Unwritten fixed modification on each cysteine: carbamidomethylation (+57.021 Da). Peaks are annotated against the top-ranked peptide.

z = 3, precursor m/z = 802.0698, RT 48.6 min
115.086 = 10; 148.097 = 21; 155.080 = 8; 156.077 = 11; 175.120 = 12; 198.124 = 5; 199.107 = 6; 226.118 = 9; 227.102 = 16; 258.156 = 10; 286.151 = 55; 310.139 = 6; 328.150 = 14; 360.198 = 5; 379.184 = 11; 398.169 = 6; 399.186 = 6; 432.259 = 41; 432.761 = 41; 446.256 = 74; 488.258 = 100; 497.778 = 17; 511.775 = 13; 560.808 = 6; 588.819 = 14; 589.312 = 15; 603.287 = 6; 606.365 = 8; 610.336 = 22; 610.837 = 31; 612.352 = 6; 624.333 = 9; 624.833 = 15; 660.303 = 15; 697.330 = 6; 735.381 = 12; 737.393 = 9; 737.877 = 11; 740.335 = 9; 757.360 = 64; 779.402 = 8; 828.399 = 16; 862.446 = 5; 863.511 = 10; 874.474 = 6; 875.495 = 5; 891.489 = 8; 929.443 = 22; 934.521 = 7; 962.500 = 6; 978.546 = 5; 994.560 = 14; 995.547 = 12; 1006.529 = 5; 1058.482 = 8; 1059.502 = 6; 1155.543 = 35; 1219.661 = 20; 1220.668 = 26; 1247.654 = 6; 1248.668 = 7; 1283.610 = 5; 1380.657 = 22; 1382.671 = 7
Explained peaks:
175.120: y1 +R
360.198: y4 +GAG
488.258: y6 +GA
603.287: y7 +D
660.303: y8 +G
757.360: y9 +P
379.184: y9++
828.399: y10 +A
929.443: y11 +T
1058.482: y12 +E
1155.543: y13 +P
1283.610: y15 +GA
1380.657: y16 +P
286.151: y3-NH3
740.335: y9-NH3
226.118: int PGA
310.139: int PET-H2O
328.150: int PET
398.169: int PGDGA
399.186: int APET
606.365: int PPPTGK(me2)
Candidates:
  SR(me2)PPPTGK(me2)M(ox)PGAPETAPGDGAGAGR [leaning]

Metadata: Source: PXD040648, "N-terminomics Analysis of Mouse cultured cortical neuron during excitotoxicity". The sample derives from Mus musculus. Conditions of this sample: strain: C57BL/6; material: primary cortical neurons (embryonic, 7 days in vitro); medium: neurobasal medium with B27; extract: N-terminal peptide enrichment (TAILS); fraction: fraction 1. Digestion was done with trypsin. Fragmentation: HCD; instrument: LTQ Orbitrap.